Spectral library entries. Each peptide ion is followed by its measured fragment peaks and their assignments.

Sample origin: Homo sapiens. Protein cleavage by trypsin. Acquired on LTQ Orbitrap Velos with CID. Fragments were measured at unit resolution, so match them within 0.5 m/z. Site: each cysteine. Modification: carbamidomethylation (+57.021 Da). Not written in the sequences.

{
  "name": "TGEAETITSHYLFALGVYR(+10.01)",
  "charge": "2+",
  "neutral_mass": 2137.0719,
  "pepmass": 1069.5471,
  "peak_mz": [504.26, 571.21, 617.26, 684.34, 688.32, 689.33, 825.80, 834.43, 835.37, 836.44, 890.44, 919.30, 926.03, 948.47, 949.43, 965.92, 981.57, 987.51, 988.43, 989.43, 990.46, 998.57, 999.44, 1009.36, 1010.27, 1027.29, 1033.39, 1104.67, 1111.48, 1112.47, 1113.54, 1190.40, 1191.48, 1192.49, 1197.06, 1248.54, 1249.53, 1250.52, 1303.45, 1304.51, 1317.64, 1335.53, 1336.52, 1337.61, 1352.97, 1361.91, 1410.91, 1418.65, 1433.50, 1436.63, 1437.60, 1438.63, 1439.51, 1450.65, 1451.62, 1475.37, 1521.62, 1549.54, 1550.58, 1551.70, 1634.58, 1650.68, 1651.73, 1652.70],
  "height": [16, 7, 12, 6, 27, 9, 16, 8, 36, 17, 8, 10, 13, 47, 27, 7, 8, 15, 33, 76, 64, 9, 6, 13, 6, 10, 7, 6, 61, 47, 11, 20, 12, 8, 8, 69, 36, 10, 10, 13, 6, 54, 55, 19, 7, 10, 13, 12, 7, 100, 66, 34, 9, 10, 10, 11, 6, 18, 18, 11, 6, 12, 17, 6],
  "assignment": ["y4", "b6-H2O", "y5", "b7-H2O", "y6", "y6 13C", "y14++", "", "y7", "y7 13C", "", "", "y16++", "y8", "y8 13C", "", "y17-H2O++", "", "", "", "", "", "", "b10-H2O", "b10-H2O 13C", "b10", "", "", "y9", "y9 13C", "", "b11", "b11 13C", "", "", "y10", "y10 13C", "", "b12", "", "y11-H2O", "y11", "y11 13C", "", "", "", "", "y12-H2O", "b13-NH3", "y12", "y12 13C", "", "", "b13", "b13 13C", "", "b14", "", "", "", "b15", "y14", "", ""]
}
Confidence in the match: 0.99

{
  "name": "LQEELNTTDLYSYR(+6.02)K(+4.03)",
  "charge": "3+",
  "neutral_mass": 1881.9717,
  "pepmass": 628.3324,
  "peak_mz": [225.11, 242.13, 299.22, 521.26, 528.03, 563.27, 564.25, 566.32, 569.31, 572.35, 575.45, 576.25, 578.50, 579.37, 580.36, 584.67, 585.38, 586.29, 587.40, 590.07, 592.26, 593.52, 594.98, 597.39, 598.26, 600.41, 601.43, 602.18, 692.42, 693.36, 707.40, 713.33, 717.95, 721.21, 726.33, 727.27, 728.44, 729.47, 745.77, 746.55, 747.91, 756.99, 758.01, 794.07, 803.64, 812.19, 813.05, 814.08, 819.97, 821.50, 822.44, 839.40, 841.57, 842.40, 843.39, 844.37, 845.34, 846.43, 857.83, 876.62, 877.60, 885.48, 886.43, 956.48],
  "height": [3, 4, 3, 3, 4, 4, 3, 6, 4, 3, 3, 3, 6, 4, 3, 12, 5, 3, 4, 3, 3, 13, 3, 4, 3, 3, 4, 3, 12, 4, 3, 5, 3, 3, 5, 3, 3, 3, 11, 6, 4, 19, 5, 3, 3, 10, 11, 5, 3, 100, 31, 4, 3, 7, 15, 8, 3, 6, 3, 12, 12, 7, 3, 3],
  "assignment": ["", "b2", "", "", "", "y4", "", "", "", "", "", "", "", "", "", "", "", "", "", "", "", "", "", "", "", "", "", "", "y11++", "", "", "", "", "", "y5", "", "", "", "", "", "", "y12++", "", "", "", "", "", "", "", "y13++", "", "y6", "", "", "", "", "", "", "", "y14-H2O++", "", "y14++", "", ""]
}
Confidence in the match: 0.99